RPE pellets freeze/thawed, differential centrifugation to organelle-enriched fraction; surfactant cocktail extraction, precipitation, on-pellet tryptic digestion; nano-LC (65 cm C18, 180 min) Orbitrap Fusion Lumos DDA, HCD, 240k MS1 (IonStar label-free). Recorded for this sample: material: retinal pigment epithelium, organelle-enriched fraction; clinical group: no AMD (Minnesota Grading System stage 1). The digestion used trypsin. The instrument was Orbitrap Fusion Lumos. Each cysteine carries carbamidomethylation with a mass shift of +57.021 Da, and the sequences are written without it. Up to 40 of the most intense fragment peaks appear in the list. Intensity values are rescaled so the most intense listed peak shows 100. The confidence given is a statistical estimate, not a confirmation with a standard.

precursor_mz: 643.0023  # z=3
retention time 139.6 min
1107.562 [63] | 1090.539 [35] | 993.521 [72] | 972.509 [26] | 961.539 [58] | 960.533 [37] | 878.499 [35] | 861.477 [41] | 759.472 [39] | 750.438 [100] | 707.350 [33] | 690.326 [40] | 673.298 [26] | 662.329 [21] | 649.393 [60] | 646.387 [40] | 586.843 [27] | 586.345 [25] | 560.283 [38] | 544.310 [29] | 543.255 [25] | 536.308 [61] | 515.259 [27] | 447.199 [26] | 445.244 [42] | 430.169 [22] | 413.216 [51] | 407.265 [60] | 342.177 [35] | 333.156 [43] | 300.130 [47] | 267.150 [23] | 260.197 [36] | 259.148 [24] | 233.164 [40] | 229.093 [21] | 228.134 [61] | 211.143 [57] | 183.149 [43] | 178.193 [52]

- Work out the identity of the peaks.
  750.438 -> y6; 993.521 -> y8; 1107.562 -> y9; 228.134 -> b2; 536.308 -> y4; 407.265 -> y3; 649.393 -> y5; 413.216 -> b4; 300.130 -> int NNA; 333.156 -> int NAF; 861.477 -> y7-NH3; 690.326 -> b6-NH3; 560.283 -> b5; 260.197 -> y2; 1090.539 -> y9-NH3; 342.177 -> b3; 878.499 -> y7; 707.350 -> b6; 447.199 -> int NNAF; 543.255 -> b5-NH3; 229.093 -> int NN

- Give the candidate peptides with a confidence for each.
  INNAFFLNDQTLEFLK - 99%

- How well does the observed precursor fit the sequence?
  Computed m/z 643.0035, giving -1.9 ppm error.

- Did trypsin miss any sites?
  No.